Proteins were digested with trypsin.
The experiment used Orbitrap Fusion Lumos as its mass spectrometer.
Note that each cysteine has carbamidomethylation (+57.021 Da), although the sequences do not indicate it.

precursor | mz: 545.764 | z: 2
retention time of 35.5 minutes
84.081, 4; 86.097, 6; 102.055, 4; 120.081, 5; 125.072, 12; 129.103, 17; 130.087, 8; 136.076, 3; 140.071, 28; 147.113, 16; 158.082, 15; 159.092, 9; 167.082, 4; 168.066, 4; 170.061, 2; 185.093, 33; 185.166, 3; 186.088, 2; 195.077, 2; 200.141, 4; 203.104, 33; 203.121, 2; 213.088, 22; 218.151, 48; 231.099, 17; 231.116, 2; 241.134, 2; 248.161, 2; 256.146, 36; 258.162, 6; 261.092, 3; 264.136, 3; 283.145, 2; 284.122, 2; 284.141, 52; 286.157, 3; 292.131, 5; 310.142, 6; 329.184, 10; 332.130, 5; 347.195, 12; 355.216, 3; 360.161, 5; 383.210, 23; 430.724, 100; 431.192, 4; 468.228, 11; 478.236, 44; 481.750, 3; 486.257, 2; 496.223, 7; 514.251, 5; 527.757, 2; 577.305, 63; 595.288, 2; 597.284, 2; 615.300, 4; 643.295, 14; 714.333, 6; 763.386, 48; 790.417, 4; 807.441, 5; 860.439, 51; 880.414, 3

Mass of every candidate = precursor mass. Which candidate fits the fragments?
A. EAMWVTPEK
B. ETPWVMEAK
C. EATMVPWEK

Candidate B. How many b and y ions does each candidate match? 2 for A, 9 for B and 1 for C.

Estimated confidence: 0.99
Fragment ions: 430.724 [y7(2+)]; 577.305 [y5]; 284.141 [int PW]; 860.439 [y7]; 763.386 [y6]; 218.151 [y2]; 478.236 [y4]; 256.146 [int PW-CO]; 203.104 [a2]; 383.210 [int PWV]; 213.088 [b2-H2O]; 231.099 [b2]; 129.103 [y1-H2O]; 147.113 [y1]; 643.295 [int PWVME]; 347.195 [y3]; 329.184 [y3-H2O]; 159.092 [W immonium]; 130.087 [y1-NH3]; 496.223 [b4-H2O]; 714.333 [int PWVMEA]; 258.162 [int WV-CO]; 310.142 [b3-H2O]; 514.251 [int PWVM]; 332.130 [int MEA]; 360.161 [int VME]; 102.055 [a1]; 200.141 [y2-H2O]; 84.081 [K-NH3 immonium]; 286.157 [int WV]; 261.092 [int ME]; 231.116 [int VM]; 595.288 [b5-H2O]; 203.121 [int VM-CO]